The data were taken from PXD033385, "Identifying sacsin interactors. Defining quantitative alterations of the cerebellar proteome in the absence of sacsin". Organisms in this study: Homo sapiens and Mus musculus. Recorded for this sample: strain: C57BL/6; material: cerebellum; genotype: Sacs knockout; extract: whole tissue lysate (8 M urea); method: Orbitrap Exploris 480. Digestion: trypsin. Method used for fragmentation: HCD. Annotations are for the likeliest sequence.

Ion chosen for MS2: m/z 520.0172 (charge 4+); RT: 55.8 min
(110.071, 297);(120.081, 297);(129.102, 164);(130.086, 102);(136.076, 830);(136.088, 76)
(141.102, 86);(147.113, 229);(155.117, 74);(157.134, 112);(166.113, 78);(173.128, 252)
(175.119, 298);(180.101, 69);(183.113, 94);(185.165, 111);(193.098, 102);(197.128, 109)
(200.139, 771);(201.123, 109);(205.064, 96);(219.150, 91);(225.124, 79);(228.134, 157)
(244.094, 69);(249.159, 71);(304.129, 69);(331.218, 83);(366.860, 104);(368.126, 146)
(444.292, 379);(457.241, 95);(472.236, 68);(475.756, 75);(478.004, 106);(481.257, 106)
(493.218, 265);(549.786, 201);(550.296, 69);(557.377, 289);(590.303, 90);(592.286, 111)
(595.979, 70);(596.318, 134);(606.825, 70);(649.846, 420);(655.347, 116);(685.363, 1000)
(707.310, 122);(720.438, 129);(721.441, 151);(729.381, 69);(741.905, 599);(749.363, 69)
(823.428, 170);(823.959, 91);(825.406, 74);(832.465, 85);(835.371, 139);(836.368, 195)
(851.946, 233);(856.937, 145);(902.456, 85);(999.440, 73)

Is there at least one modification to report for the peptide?
Yes, record oxidation on M3.

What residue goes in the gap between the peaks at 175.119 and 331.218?
Between the peaks lies a gap of 156.099, matching arginine (R), for which the residue mass is 156.101.

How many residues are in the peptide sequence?
The peptide is 18 residues long.

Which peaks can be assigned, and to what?
* 175.119 = y(1) +R
* 331.218 = y(2) +R
* 166.113 = y(2)++
* 832.465 = y(7)
* 481.257 = y(8)++ +E
* 549.786 = y(9)++ +H
* 366.860 = y(9)+++
* 649.846 = y(11)++ +SL
* 685.363 = y(12)++ +A
* 457.241 = y(12)+++
* 741.905 = y(13)++ +I
* 823.428 = y(14)++ +Y
* 851.946 = y(15)++ +G
* 228.134 = b(2) +NI
* 200.139 = a(2)
* 173.128 = internal SL-CO
* 183.113 = internal SL-H2O
* 201.123 = internal SL
* 205.064 = internal M[+15.9949]G
* 368.126 = internal M[+15.9949]GY
* 110.071 = imm H
* 136.076 = imm Y

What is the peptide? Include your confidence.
{"NIM[+15.9949]GYIASLHELASTERR": "very high"}

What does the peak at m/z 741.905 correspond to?
The peak at m/z 741.905 comes from y(13)++, that is, the last 13 residues (IASLHELASTERR), charge 2+.